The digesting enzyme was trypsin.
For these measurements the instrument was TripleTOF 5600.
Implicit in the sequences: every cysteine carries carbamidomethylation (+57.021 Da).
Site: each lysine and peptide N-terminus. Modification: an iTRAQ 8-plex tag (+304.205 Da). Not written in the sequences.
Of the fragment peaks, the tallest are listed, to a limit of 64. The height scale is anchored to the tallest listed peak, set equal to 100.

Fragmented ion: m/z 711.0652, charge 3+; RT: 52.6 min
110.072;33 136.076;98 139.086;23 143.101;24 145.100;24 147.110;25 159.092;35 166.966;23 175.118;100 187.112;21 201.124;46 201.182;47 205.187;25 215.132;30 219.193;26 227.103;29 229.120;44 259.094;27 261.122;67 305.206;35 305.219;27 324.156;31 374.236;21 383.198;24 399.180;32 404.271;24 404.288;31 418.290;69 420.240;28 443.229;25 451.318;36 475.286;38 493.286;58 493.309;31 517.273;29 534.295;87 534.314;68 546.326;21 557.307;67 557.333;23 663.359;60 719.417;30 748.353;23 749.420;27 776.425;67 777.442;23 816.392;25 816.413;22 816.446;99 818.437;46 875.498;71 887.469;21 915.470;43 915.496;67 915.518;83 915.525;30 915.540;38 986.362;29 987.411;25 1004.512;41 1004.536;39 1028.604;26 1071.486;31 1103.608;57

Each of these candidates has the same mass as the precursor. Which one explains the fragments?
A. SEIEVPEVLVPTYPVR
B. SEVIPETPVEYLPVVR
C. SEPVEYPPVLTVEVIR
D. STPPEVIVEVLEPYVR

Answer: D
In terms of matched b and y ions, the counts are 3 for A, 2 for B, 1 for C and 11 for D.

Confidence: 99%
Peak assignments: 136.076: Imm-Y, 175.118: y1, 324.156: internal PPE, 475.286: b2-H2O, 493.286: b2, 517.273: y4-NH3, 534.295: y4, 663.359: y5, 776.425: y6, 816.446: b5, 875.498: y7, 915.518: b6, 1004.536: y8, 1028.604: b7, 1103.608: y9